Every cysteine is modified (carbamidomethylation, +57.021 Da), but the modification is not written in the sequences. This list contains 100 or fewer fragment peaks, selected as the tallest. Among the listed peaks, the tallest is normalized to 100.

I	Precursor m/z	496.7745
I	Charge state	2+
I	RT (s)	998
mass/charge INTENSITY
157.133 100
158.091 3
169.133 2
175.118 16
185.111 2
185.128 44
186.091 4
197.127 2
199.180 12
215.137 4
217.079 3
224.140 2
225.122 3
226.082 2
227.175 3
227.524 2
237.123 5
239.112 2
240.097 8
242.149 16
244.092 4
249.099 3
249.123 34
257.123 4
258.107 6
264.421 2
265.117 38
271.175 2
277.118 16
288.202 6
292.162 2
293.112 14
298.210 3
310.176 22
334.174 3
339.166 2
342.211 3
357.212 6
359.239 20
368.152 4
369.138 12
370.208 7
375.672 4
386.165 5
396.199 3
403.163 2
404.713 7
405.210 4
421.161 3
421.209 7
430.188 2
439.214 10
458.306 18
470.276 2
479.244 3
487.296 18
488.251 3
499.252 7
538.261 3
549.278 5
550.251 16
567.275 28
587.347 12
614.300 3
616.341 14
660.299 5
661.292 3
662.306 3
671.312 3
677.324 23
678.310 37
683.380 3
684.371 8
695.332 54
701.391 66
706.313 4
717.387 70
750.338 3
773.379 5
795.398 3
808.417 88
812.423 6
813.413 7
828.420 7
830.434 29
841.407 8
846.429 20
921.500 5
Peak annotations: {"310.176": "y2 +YK", "439.214": "y3 +E", "567.275": "y4 +Q", "695.332": "y5 +Q", "808.417": "y6 +I", "404.713": "y6(2+)", "921.500": "y7 +L", "185.128": "b2 +AL", "298.210": "b3 +I", "683.380": "b6 +QQE", "846.429": "b7 +Y", "292.162": "y2-H2O", "421.209": "y3-H2O", "550.251": "y4-NH3", "677.324": "y5-H2O", "678.310": "y5-NH3", "339.166": "y5-H2O(2+)", "396.199": "y6-NH3(2+)", "828.420": "b7-H2O", "157.133": "a2", "488.251": "prec-NH3(2+)", "199.180": "int. LI-CO", "227.175": "int. LI", "240.097": "int. QE-H2O", "242.149": "int. IQ", "257.123": "int. QQ", "258.107": "int. QE", "368.152": "int. QQE-H2O", "370.208": "int. IQQ", "386.165": "int. QQE", "499.252": "int. IQQE"}
Assignment: ALIQQEYK
Estimated probability: 0.99
Mods: none
Molecular formula: C45H73N11O14
Mass error: +0.6 ppm
Order taken from the database: none
Likely co-fragmented peptide: YENEVALR/2 at m/z 497.25, with y1 175.118, y2 288.202, b2 293.112, y3 359.239, y4 458.306, y5 587.347, y6 701.391, y7 830.434

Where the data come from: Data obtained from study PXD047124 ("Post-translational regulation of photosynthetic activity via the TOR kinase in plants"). The sample derives from Nicotiana benthamiana. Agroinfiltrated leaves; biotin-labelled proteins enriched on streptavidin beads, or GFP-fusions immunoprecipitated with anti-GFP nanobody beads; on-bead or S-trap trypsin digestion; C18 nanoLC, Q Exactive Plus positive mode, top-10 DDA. The sample: material: leaf. Proteins were subjected to digestion with trypsin. Ion dissociation was performed by HCD.